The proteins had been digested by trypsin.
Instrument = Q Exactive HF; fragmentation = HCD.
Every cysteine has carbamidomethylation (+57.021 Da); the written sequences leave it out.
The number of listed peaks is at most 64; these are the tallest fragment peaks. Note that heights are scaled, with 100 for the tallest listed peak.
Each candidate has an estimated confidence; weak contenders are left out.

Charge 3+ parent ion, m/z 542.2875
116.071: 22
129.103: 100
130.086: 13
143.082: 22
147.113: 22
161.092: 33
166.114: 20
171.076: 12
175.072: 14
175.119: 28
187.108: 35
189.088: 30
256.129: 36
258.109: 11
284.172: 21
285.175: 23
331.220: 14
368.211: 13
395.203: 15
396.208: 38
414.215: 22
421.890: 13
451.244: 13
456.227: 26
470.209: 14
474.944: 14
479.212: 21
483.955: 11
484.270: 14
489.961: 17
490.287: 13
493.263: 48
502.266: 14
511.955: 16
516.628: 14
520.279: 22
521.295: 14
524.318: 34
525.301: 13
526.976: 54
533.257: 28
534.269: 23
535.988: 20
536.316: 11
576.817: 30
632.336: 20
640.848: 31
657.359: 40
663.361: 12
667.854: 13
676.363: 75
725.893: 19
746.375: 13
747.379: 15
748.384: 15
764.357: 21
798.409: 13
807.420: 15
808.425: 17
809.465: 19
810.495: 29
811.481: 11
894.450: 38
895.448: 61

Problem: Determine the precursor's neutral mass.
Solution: Neutral mass = 3 × (m/z − 1.00728) = 1623.841 Da.

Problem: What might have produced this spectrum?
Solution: SSVAQIKPSSGHDRR [0.99]

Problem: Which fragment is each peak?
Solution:
166.114 → y2^2
175.072 → b2
175.119 → y1
256.129 → b3-18
331.220 → y2
451.244 → y12^3
456.227 → y8^2
484.270 → b10-18^2
520.279 → y9^2
576.817 → y10^2
632.336 → y11-17^2
640.848 → y11^2
667.854 → y12-17^2
676.363 → y12^2
725.893 → y13^2